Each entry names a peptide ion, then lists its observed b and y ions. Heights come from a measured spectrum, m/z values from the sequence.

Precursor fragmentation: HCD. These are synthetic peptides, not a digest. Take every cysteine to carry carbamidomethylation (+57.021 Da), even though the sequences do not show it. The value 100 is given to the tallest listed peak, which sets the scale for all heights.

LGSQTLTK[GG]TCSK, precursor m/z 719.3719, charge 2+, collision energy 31
1324.653  4 y11
1291.631  2 b11
1267.631  5 y10
1180.599  5 y9
1052.541  73 y8
951.493  64 y7
943.521  5 b8
838.409  100 y6
737.361  35 y5
662.830  23 y11^2
634.319  14 y10^2
600.335  4 b6
590.803  9 y9^2
495.223  36 y4
487.251  11 b5
419.708  3 y6^2
394.175  17 y3
386.203  8 b4
258.145  9 b3
234.145  11 y2
171.113  14 b2
147.113  9 y1

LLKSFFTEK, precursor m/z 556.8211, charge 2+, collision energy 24
999.551  10 y8
966.529  10 b8
886.467  100 y7
837.487  3 b7
758.372  76 y6
736.439  2 b6
671.340  10 y5
589.371  3 b5
524.271  5 y4
500.279  42 y8^2
443.737  99 y7^2
442.302  6 b4
377.203  5 y3
355.270  4 b3
276.155  3 y2
227.175  25 b2
147.113  9 y1

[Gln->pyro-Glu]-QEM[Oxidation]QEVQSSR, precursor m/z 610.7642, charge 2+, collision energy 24
959.378  5 b8
833.411  24 y7
744.287  35 b6
705.353  36 y6
645.218  85 b5
576.310  58 y5
516.176  34 b4
490.727  31 y8^2
477.242  100 y4
417.209  3 y7^2
388.117  47 b3
349.183  77 y3
262.151  18 y2
241.082  2 b2
175.119  7 y1

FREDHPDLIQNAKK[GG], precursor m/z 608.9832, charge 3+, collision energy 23
1123.553  6 b9
1043.584  5 y8
1010.469  5 b8
928.557  15 y7
815.473  19 y6
782.897  27 b13^2
718.849  14 b12^2
702.389  42 y5
696.865  4 y11^2
685.305  67 b5
683.331  14 b11^2
639.352  6 y10^2
626.309  28 b10^2
574.331  23 y4
570.822  100 y9^2
562.280  53 b9^2
505.738  62 b8^2
460.288  9 y3
449.196  53 b7^2
408.240  3 y6^2
389.251  8 y2
351.698  4 y5^2
343.156  5 b5^2
261.156  27 y1

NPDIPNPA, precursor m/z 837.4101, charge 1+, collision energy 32
723.367  2 y7
651.310  2 b6
537.267  4 b5
511.287  5 y5
440.214  29 b4
398.203  45 y4
327.130  24 b3
301.151  6 y3
212.103  100 b2
187.108  57 y2

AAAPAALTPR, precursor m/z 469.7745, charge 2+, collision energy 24
796.468  4 y8
725.430  31 y7
628.378  9 y6
557.341  10 y5
486.303  6 y4
453.246  1 b6
398.737  21 y8^2
382.208  1 b5
373.219  5 y3
363.219  100 y7^2
311.171  2 b4
272.172  2 y2
214.119  8 b3
143.081  9 b2

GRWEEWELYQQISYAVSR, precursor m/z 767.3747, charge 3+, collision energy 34
1505.681  4 b11
1377.622  9 b10
1327.700  2 y11
1249.564  18 b9
1214.616  10 y10
1086.500  47 b8
1063.503  1 b17^2
1051.553  24 y9
973.416  70 b7
923.495  44 y8
844.374  15 b6
795.436  52 y7
753.344  4 b11^2
689.315  2 b10^2
682.352  100 y6
664.354  3 y11^2
658.294  20 b5
625.285  2 b9^2
595.320  26 y5
543.754  6 b8^2
529.252  8 b4
487.212  6 b7^2
432.257  21 y4
422.690  2 b6^2
400.209  1 b3
361.219  10 y3
262.151  13 y2
214.130  4 b2
175.119  15 y1

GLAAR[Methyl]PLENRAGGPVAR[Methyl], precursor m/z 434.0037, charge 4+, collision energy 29
687.884  2 b14^2
641.373  2 y7
625.852  7 y12^2
570.336  2 y6
521.634  100 y15^3
520.783  2 y10^2
497.955  12 y14^3
474.276  1 y13^3
456.262  3 y9^2
189.135  2 y1
171.113  4 b2

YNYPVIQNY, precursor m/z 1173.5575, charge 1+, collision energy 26
1010.494  1 y8
992.484  10 b8
896.451  31 y7
878.441  21 b7
750.382  38 b6
733.388  100 y6
637.298  25 b5
538.230  7 b4
537.267  12 y4
441.177  20 b3
424.183  12 y3
296.124  6 y2
278.114  13 b2
182.081  1 y1